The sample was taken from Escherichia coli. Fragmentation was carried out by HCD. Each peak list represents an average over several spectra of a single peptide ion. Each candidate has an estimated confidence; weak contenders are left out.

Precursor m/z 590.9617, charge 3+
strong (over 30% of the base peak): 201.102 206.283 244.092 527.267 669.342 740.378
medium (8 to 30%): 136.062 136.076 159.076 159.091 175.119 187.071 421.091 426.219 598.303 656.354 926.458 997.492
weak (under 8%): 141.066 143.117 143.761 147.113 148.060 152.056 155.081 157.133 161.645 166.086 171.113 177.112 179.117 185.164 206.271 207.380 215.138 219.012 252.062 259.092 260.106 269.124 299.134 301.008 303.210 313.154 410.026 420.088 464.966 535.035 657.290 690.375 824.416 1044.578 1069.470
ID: GEGM[+15.9949]AIAKAWAAATGGHR, probability 99%
Modifications: oxidation on M4
Formula: C75H119N25O23S
Monoisotopic mass: 1769.8631 Da
Source protein: Ketol-acid reductoisomerase (NADP(+)) (ilvC, P05793)
Taxon: Escherichia coli
Stretches of unproven order: G1-E2, M4-K8, G15-H17
Fragment ions: 740.38: y8, 669.34: y7, 244.09: b3, 527.27: y5, 598.30: y6, 159.09: immonium W, 175.12: y1, 926.46: y9, 187.07: b2, 159.08: a2, 997.49: y10, 426.22: y4